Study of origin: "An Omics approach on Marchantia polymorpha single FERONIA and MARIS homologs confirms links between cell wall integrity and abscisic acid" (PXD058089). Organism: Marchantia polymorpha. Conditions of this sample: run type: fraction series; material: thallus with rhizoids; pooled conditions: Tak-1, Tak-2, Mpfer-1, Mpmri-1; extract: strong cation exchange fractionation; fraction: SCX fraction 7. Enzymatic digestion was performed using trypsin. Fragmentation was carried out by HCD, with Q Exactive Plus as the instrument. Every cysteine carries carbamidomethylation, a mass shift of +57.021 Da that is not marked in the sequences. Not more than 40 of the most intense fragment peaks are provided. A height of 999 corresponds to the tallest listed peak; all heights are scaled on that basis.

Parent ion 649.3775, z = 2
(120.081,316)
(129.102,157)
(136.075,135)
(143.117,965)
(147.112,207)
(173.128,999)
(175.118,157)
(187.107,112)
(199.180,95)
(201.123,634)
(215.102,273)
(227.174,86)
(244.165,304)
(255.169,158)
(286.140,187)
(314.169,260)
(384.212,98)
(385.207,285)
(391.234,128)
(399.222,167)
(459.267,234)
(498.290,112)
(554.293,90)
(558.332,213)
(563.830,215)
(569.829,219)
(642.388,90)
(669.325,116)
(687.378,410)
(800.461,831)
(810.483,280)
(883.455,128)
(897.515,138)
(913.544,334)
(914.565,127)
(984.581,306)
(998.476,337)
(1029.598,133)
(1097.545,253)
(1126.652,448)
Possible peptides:
* VDVAILEVGLGGR (very strong, 99%)
Formula: C57H100N16O18; Share of listed intensity explained: 36%; Bonds covered: 8 of 12; Organism: Marchantia polymorpha; Precursor neutral mass: 1296.740 Da
What each peak is: 175.118 is y1, 187.107 is a2, 215.102 is b2, 286.140 is internal-DVA, 314.169 is b3, 385.207 is b4, 399.222 is internal-DVAI, 459.267 is y5, 498.290 is b5, 558.332 is y6, 687.378 is y7, 800.461 is y8, 913.544 is y9, 984.581 is y10